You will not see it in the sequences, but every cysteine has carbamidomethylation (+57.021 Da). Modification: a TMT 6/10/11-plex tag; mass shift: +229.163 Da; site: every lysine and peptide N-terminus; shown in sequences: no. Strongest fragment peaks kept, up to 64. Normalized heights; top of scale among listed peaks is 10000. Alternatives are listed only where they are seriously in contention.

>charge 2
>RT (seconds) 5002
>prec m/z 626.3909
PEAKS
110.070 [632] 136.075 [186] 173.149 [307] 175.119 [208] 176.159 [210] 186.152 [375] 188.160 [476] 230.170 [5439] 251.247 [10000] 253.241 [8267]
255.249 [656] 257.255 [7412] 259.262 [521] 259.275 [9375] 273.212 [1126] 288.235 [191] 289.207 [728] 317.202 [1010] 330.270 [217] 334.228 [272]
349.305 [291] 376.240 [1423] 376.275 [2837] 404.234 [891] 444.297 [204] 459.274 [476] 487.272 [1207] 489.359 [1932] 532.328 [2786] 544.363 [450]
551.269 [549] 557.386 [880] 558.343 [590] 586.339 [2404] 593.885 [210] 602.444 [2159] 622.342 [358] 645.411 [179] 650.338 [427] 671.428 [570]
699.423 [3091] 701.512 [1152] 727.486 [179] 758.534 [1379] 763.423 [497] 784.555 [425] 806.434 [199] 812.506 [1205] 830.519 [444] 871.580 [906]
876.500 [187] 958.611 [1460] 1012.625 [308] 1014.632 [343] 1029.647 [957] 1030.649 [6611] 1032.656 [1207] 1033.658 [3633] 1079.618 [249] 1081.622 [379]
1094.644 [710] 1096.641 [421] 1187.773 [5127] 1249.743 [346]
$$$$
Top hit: SSM[+15.9949]VIIK (confidence 90%)
PTMs: oxidation on M3 | Formula: C50[13C]8H104N10[15N]2O15S | Precursor mass error: -0.1 ppm | Explained intensity: 28% | Backbone bonds with an ion: 6 of 6 | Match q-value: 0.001 | From protein: Uncharacterized protein (MGAL_10B061575, A0A8B6EA84) | Residues: 108-114 | Protein's organism: Mytilus galloprovincialis | Residues whose order the peaks leave open: none
What each peak is: 230.170 [cleaved tag], 699.423 [b5-CH4SO], 376.275 [y1], 586.339 [b4-CH4SO], 602.444 [y3], 489.359 [y2], 376.240 [a2], 487.272 [b3-CH4SO], 812.506 [b6-CH4SO], 701.512 [y4], 317.202 [b1], 871.580 [y6-CH4SO], 404.234 [b2], 289.207 [a1], 551.269 [b3], 763.423 [b5], 650.338 [b4], 622.342 [a4], 876.500 [b6]

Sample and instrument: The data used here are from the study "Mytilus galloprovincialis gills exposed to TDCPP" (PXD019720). The sample analysed here came from Mytilus galloprovincialis. The sample: run type: fraction series; material: gills; mixed conditions: control, solvent control (acetone) and TDCPP 10 µg/L at 7 and 28 days; extract: high pH reversed-phase peptide fraction; fraction: fraction 7. The protease used was trypsin. Acquisition instrument: LTQ Orbitrap Elite.